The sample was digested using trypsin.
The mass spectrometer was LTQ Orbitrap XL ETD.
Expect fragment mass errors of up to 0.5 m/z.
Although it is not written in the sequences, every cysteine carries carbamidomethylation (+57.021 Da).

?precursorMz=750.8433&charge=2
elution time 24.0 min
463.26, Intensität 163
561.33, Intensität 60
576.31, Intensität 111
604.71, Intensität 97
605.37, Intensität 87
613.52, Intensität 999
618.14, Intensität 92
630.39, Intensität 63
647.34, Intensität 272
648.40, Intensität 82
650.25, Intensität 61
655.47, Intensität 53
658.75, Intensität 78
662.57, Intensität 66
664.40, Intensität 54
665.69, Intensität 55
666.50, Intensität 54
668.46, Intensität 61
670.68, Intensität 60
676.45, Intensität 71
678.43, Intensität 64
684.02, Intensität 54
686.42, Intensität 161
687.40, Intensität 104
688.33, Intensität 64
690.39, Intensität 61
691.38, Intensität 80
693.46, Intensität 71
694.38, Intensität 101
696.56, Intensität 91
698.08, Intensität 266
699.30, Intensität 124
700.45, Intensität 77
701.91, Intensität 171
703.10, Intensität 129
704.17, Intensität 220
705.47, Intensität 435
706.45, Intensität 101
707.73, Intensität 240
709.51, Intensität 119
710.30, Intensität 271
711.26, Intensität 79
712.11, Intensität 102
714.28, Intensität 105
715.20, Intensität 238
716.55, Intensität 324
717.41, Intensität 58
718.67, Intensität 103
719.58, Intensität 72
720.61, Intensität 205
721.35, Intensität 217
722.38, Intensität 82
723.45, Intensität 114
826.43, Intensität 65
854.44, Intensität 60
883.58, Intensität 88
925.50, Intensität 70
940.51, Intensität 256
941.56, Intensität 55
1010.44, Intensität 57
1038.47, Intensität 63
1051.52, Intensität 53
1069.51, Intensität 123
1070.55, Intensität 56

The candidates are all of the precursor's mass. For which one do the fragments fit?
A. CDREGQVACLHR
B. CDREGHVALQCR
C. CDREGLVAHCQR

B, sequence CDREGHVALQCR. b and y ions with a match: 7 for A, 13 for B and 9 for C.

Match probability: 0.99
Fragment matches:
- 463.26: y3
- 561.33: b4
- 576.31: y4
- 613.52: y10^2+
- 618.14: b5
- 630.39: y5-NH3
- 647.34: y5
- 648.40: y5 13C
- 826.43: a7
- 854.44: b7
- 883.58: y7
- 925.50: b8
- 940.51: y8
- 941.56: y8 13C
- 1038.47: b9
- 1051.52: y9-H2O
- 1069.51: y9
- 1070.55: y9 13C